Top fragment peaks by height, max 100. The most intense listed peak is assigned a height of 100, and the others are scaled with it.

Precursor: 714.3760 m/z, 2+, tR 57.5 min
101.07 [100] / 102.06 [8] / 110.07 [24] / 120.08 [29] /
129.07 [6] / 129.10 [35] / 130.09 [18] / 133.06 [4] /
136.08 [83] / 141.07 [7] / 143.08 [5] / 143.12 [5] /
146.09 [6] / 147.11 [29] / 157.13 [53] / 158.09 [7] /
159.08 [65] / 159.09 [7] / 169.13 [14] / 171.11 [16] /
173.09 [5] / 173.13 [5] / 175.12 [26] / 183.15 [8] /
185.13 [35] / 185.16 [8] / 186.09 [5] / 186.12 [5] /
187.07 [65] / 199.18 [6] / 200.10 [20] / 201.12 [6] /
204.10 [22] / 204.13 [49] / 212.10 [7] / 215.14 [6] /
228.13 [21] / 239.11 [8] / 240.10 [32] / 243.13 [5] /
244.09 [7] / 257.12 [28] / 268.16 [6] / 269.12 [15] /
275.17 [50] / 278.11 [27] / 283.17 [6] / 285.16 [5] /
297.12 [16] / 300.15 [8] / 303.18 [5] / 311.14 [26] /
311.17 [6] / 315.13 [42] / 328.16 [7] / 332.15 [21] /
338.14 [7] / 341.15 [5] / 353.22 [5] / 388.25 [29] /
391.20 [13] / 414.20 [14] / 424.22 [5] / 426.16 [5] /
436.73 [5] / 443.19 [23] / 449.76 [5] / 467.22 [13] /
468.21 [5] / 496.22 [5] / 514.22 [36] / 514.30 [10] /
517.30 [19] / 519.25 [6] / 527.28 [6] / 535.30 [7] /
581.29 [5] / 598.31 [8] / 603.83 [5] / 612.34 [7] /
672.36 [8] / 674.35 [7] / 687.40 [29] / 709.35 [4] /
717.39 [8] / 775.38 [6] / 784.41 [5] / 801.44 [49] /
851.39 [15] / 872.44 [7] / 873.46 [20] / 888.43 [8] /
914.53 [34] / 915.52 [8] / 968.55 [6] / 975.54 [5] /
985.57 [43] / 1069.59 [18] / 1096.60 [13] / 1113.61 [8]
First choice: DAQQAINGLELAGK - 99%
Mods: none; Calculated mass: 1426.7416 Da; Bond coverage: 11 of 13; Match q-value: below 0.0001; Order taken from the database: D1-A2, G8-L9
Matched peaks:
  101.07 immonium Q
  102.06 immonium E
  129.10 y1-H2O
  130.09 y1-NH3
  147.11 y1
  159.08 a2
  186.12 y2-H2O
  187.07 b2
  204.13 y2
  275.17 y3
  285.16 internal ING
  297.12 b3-H2O
  300.15 internal GLE
  315.13 b3
  328.16 internal AQQ
  388.25 y4
  414.20 internal NGLE
  426.16 b4-NH3
  443.19 b4
  496.22 b5-H2O
  514.22 b5
  517.30 y5
  612.34 y12-H2O++
  687.40 y7
  784.41 y8-NH3
  801.44 y8
  914.53 y9
  968.55 y10-NH3
  985.57 y10
  1096.60 y11-NH3
  1113.61 y11

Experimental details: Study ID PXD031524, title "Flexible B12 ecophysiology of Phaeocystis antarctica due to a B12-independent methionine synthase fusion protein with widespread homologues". Organism of origin: Phaeocystis antarctica. For digestion, trypsin was used. Analysis was carried out on Q Exactive.